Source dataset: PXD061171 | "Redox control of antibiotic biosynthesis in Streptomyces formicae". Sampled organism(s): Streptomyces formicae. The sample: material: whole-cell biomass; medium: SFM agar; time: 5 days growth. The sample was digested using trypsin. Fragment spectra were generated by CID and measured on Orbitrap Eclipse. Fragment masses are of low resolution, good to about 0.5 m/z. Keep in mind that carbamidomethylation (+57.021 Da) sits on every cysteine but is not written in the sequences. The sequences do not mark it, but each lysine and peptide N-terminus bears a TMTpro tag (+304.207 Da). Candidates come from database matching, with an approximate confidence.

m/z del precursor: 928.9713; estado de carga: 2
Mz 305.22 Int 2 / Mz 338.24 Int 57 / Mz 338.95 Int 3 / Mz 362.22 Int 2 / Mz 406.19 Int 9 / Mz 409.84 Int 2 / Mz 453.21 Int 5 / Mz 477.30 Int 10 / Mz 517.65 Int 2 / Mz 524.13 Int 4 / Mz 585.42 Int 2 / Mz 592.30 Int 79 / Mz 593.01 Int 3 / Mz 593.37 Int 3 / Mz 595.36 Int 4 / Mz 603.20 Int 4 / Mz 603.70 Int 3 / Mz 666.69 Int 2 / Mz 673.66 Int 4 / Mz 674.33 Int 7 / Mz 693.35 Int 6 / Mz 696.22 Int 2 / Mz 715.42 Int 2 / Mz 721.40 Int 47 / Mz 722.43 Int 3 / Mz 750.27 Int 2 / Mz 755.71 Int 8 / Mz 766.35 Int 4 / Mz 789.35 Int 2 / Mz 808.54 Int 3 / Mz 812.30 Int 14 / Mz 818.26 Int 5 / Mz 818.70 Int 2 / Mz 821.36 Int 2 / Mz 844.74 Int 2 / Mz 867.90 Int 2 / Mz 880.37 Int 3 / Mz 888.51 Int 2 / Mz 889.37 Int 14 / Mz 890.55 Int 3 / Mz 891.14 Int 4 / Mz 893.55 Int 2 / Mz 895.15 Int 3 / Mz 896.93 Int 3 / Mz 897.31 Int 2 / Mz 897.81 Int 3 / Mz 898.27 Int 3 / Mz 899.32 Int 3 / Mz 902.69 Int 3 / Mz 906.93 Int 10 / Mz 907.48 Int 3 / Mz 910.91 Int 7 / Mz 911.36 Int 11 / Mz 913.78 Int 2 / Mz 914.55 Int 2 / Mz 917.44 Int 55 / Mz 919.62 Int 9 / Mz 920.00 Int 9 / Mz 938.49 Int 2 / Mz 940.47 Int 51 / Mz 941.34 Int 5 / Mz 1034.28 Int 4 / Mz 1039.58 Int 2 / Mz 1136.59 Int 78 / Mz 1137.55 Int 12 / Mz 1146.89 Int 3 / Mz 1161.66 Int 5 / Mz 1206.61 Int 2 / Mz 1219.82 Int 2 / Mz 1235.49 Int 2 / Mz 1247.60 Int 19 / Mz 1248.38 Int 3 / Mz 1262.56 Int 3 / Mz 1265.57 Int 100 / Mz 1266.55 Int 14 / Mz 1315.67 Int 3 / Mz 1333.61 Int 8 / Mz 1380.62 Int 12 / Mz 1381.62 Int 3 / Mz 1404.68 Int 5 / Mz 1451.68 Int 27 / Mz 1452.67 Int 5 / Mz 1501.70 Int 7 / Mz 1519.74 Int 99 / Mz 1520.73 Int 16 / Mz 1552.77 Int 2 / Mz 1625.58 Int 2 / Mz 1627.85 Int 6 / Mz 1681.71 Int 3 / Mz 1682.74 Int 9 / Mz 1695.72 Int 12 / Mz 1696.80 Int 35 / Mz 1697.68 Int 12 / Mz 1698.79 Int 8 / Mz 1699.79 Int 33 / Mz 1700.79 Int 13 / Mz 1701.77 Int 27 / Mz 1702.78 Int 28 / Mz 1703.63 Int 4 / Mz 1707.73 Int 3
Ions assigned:
1265.57: y11+
1519.74: b12+
592.30: b3+
1136.59: y10+
338.24: y2+
917.44: b6+
940.47: y8+
721.40: b4+
1451.68: y13+
1247.60: y11-H2O+
1520.73: b12+ iso1
1266.55: y11+ iso1
889.37: a6+
1137.55: y10+ iso1
1380.62: y12+
477.30: b2+
920.00: prec-H2O++
406.19: b1+
1682.74: b13+
1333.61: b10+
1501.70: b12-H2O+
693.35: a4+
941.34: y8+ iso1
1452.67: y13+ iso1
1161.66: b8+
1404.68: b11+
453.21: y3+
524.13: y4+
595.36: y5+
1262.56: b9+
1315.67: b10-H2O+
722.43: b4+ iso1
1381.62: y12+ iso1
696.22: y6+
1039.58: y9+
Best candidate: TADEPVPFTAADYR [0.99]
Mods: only the fixed ones; Chemical formula: C77[13C]7H126N18[15N]2O27; Precursor error: +0.2 ppm; Explained intensity: 68%; Backbone bonds with an ion: 12 of 13; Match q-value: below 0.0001; Taxon: Streptomyces formicae; Precursor neutral mass: 1855.928 Da; Residues the ladder does not order: P7-F8